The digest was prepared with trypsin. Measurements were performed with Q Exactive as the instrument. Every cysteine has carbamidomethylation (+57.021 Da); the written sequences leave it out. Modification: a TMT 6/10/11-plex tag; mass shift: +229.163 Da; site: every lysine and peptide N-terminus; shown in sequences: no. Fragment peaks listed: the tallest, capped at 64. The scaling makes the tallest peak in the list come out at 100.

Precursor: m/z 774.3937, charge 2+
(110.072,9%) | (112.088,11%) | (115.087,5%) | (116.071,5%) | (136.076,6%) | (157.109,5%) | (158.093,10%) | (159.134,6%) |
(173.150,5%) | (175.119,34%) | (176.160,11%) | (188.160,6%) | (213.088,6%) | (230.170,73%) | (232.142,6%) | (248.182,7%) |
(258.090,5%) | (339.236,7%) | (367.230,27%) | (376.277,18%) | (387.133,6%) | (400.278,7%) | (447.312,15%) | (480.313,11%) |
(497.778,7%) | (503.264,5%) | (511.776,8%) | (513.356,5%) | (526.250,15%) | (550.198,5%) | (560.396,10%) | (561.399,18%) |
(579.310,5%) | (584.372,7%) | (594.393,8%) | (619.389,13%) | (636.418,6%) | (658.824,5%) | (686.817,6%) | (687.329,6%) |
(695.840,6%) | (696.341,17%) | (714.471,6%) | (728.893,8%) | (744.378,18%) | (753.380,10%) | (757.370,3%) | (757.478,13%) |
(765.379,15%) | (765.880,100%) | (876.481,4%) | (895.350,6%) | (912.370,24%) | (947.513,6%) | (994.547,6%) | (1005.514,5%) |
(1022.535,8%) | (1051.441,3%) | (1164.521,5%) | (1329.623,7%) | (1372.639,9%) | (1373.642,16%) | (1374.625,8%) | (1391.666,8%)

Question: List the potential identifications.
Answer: HLRPCEYMGR, probability 0.99

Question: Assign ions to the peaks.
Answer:
m/z 175.119: y1+
m/z 232.142: y2+
m/z 526.250: y4+
m/z 912.370: y7+
m/z 367.230: b1+
m/z 480.313: b2+
m/z 636.418: b3+
m/z 1022.535: b6+
m/z 511.776: b6++
m/z 658.824: b8++
m/z 1373.642: b9+
m/z 687.329: b9++
m/z 157.109: y1-H2O+
m/z 158.093: y1-NH3+
m/z 895.350: y7-NH3+
m/z 1051.441: y8-NH3+
m/z 1164.521: y9-NH3+
m/z 619.389: b3-NH3+
m/z 876.481: b5-NH3+
m/z 1005.514: b6-NH3+
m/z 503.264: b6-NH3++
m/z 339.236: a1+
m/z 994.547: a6+
m/z 765.379: parent-H2O++
m/z 765.880: parent-NH3++
m/z 258.090: internal PC
m/z 387.133: internal PCE
m/z 550.198: internal PCEY
m/z 110.072: immonium H
m/z 112.088: immonium R-NH3
m/z 136.076: immonium Y
m/z 230.170: tag ion

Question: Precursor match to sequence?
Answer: That is an error of +1.9 ppm, since the calculated m/z is 774.3923.